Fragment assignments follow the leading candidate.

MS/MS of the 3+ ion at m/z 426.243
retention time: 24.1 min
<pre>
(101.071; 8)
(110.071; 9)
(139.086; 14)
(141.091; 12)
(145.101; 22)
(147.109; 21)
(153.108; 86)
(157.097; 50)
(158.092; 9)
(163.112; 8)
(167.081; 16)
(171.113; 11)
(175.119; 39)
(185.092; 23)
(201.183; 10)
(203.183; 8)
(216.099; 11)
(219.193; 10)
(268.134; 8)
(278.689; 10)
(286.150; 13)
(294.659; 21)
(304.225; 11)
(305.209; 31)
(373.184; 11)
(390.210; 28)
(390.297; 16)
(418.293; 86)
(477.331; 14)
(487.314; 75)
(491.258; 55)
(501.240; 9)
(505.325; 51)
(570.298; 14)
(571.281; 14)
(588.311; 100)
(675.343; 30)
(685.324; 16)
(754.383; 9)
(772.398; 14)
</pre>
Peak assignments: [(588.31, "y5"), (418.29, "b1"), (487.31, "b2-H2O"), (491.26, "y4"), (505.33, "b2"), (157.10, "int. SP-CO"), (175.12, "y1"), (675.34, "y6"), (390.21, "y3"), (185.09, "int. SP"), (294.66, "y5²⁺"), (167.08, "int. SP-H2O"), (571.28, "y5-NH3"), (772.40, "y7"), (477.33, "a2"), (570.30, "y5-H2O"), (286.15, "y2-NH3"), (216.10, "int. SQ"), (373.18, "y3-NH3"), (754.38, "y7-H2O"), (158.09, "y1-NH3"), (101.07, "imm(Q)")]
Possible sequences:
  (itraq8)-LSPSPTSQR | 0.99
Matched intensity: 69%; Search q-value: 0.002; Residues whose order the peaks leave open: S7-Q8

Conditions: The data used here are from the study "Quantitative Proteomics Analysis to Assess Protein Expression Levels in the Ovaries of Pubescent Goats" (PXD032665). The sample under study is from Capra hircus. Experimental condition: strain: Anhui white goat; material: ovary; itraq mix: prepubertal and pubertal ovaries. Proteolysis: trypsin. The instrument was Q Exactive HF.